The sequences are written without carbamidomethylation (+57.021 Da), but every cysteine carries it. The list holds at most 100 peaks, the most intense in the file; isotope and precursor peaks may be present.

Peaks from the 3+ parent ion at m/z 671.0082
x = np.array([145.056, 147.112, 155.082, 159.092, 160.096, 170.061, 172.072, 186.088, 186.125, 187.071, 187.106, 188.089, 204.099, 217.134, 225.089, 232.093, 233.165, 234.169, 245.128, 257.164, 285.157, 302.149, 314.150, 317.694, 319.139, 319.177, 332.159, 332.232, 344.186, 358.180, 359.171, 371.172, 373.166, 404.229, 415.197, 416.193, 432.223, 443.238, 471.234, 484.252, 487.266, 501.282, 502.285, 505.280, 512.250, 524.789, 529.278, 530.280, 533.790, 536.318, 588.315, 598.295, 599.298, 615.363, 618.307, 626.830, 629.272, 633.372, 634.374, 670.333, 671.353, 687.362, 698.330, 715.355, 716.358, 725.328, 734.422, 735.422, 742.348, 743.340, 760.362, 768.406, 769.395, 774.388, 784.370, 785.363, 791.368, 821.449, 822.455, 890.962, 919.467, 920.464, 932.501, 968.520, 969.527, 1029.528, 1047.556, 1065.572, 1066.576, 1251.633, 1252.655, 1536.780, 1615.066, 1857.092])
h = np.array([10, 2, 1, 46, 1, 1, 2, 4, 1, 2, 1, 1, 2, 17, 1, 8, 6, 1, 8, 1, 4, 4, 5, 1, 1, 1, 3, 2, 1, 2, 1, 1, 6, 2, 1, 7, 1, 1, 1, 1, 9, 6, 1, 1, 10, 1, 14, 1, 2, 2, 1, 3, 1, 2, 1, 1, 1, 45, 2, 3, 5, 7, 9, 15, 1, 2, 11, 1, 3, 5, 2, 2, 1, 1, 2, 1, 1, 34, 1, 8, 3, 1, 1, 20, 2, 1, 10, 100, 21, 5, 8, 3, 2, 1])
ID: SGSPFGNLWPFSTPGFGKK 0.99
Modified residues: none
Chemical formula: C96H135N23O25
Precursor error: +1.4 ppm
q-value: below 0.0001
Protein: Uncharacterized protein (SMACR_06019, A0A8S8ZE24)
Neutral mass: 2010.003 Da
Order not fixed by the main ion series: S1-S3, P4-F5, G6-L8, G15-F16, G17-K18
Marked peaks:
y1: 147.112
int(PG): 155.082
imm. W: 159.092
imm. W isotope: 160.096
int(GN): 172.072
int(GK): 186.125
a3: 204.099
int(PF-CO): 217.134
b3: 232.093
int(PF): 245.128
int(GNL): 285.157
int(PFG): 302.149
int(SPF-H2O): 314.150
int(FGN): 319.139
int(SPF): 332.159
y3: 332.232
int(PGFG): 359.171
int(PFGN): 416.193
int(FGNL): 432.223
int(GNLW): 471.234
int(PGFGK): 487.266
int(PFGNL): 529.278
int(PFGNL) isotope: 530.280
y5: 536.318
b7-H2O: 629.272
y6: 633.372
y6 isotope: 634.374
int(PFGNLW): 715.355
int(PFGNLW) isotope: 716.358
y7: 734.422
y7 isotope: 735.422
b8-H2O: 742.348
b8-NH3: 743.340
b8: 760.362
y14++: 768.406
y8: 821.449
y8 isotope: 822.455
y9: 968.520
y9 isotope: 969.527
y10-H2O: 1047.556
y10: 1065.572
y10 isotope: 1066.576
y11: 1251.633

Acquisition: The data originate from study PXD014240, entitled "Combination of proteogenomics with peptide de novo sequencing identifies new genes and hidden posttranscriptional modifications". Sample origin: Sordaria macrospora. Sample conditions: strain: R19027 (wild type); genotype: wild type; genome: PRJNA391581; material: mycelium; time: 7 days; medium: BMM liquid medium; method: trypsin digestion, pH 8. Proteins were cut into peptides with trypsin.